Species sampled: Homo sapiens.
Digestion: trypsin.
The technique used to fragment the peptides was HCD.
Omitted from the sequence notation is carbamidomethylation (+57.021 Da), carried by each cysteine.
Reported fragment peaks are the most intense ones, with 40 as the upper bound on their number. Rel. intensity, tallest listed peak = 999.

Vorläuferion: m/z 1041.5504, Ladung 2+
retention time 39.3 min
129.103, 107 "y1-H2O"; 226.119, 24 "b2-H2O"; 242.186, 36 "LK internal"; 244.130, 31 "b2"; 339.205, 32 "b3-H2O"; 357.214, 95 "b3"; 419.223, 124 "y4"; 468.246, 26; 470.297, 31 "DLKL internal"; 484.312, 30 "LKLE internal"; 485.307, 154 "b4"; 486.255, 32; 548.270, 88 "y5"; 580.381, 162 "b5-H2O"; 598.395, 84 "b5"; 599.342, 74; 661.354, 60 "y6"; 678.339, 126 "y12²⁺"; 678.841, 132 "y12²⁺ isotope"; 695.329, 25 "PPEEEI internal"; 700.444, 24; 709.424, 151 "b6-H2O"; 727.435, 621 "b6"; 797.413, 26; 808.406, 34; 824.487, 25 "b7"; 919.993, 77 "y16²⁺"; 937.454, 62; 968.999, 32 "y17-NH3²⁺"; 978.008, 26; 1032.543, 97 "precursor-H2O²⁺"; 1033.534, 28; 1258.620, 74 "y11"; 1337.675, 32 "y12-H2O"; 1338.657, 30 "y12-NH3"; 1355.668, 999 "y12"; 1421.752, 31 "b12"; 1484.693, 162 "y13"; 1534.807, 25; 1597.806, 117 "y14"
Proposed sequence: KDLKLEPPEEEIIEGNTK
Assignment confidence: confident, 99%
PTMs: none; Intensity explained: 91%; Bonds covered: 9 of 17; Protein match: N-terminal EF-hand calcium-binding protein 1 (NECAB1, Q8N987); Protein positions: 231-248; Protein's organism: Homo sapiens; Residues the ladder does not order: K1-D2, P8-I12, G15-K18